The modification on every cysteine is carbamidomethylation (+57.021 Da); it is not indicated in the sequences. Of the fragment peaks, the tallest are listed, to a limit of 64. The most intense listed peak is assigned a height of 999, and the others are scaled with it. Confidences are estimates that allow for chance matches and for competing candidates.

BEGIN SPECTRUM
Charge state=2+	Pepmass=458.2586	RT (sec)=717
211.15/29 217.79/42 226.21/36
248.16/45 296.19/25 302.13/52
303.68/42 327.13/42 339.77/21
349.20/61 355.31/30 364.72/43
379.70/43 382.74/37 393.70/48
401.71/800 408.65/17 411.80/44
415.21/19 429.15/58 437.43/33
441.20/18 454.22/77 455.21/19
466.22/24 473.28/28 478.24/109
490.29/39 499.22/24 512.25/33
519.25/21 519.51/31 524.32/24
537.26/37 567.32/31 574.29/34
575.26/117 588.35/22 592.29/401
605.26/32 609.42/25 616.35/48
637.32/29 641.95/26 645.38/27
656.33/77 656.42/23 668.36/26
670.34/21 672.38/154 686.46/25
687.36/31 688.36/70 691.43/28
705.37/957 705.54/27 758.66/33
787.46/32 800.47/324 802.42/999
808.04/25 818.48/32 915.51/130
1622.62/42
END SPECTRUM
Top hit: LPLNETTK
P(correct): 99%
Modified residues: none
Monoisotopic mass: 914.5073 Da
Precursor error: -5.1 ppm
Bond coverage: 6 of 7
Observed mass: 914.503 Da
Order not fixed by the main ion series: T7-K8
Annotated peaks:
ion	m/z
y2	248.16
y3	349.20
y4	478.24
y5	592.29
y6	705.37
y7	802.42
y7 2+	401.71
b2	211.15
b5	567.32
b6	668.36
y5-H2O	574.29
y5-NH3	575.26
y6-H2O	687.36
precursor	915.51
internal PLNE	454.22

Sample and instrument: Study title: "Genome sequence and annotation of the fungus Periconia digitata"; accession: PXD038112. Origin (species): Periconia digitata. The protein sample was treated with trypsin for digestion. The instrument used was timsTOF Pro.